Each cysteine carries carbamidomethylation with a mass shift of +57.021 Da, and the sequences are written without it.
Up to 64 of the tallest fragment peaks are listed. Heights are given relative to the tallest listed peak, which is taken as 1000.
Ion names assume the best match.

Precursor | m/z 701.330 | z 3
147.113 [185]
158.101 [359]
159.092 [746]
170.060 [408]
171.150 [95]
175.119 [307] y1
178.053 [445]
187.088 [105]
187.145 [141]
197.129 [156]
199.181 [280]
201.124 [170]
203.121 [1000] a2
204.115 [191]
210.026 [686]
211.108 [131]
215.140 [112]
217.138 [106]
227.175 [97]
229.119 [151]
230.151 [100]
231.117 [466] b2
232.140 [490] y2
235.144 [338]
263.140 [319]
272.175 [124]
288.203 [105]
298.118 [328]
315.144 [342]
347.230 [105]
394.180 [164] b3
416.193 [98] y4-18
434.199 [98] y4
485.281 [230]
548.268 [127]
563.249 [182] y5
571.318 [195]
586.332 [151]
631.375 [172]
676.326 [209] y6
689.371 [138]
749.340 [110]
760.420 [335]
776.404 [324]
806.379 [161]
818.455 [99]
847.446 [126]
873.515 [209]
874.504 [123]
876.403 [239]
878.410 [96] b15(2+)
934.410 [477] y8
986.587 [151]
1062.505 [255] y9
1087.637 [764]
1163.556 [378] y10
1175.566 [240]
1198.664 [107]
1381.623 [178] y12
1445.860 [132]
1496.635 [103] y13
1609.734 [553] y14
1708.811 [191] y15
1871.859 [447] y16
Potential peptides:
  MVYVLDSMTKEELESDGR [99%]
Modifications: none; Intensity explained: 35%; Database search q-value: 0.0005; From protein: Signal recognition particle subunit SRP54 (SRP54, P20424); Location: 383-400; Protein's organism: Saccharomyces cerevisiae; Neutral mass: 2100.968 Da; Order taken from the database: M1-V2, S7-M8

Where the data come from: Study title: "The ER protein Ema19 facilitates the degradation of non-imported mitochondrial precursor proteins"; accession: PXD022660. Species in the dataset: Chlamydomonas reinhardtii and Saccharomyces cerevisiae. Enzymatic digestion was performed using trypsin. The experiment used Q Exactive HF as its mass spectrometer. Multiply charged fragments may be listed at their singly charged m/z, since the data were charge-deconvoluted.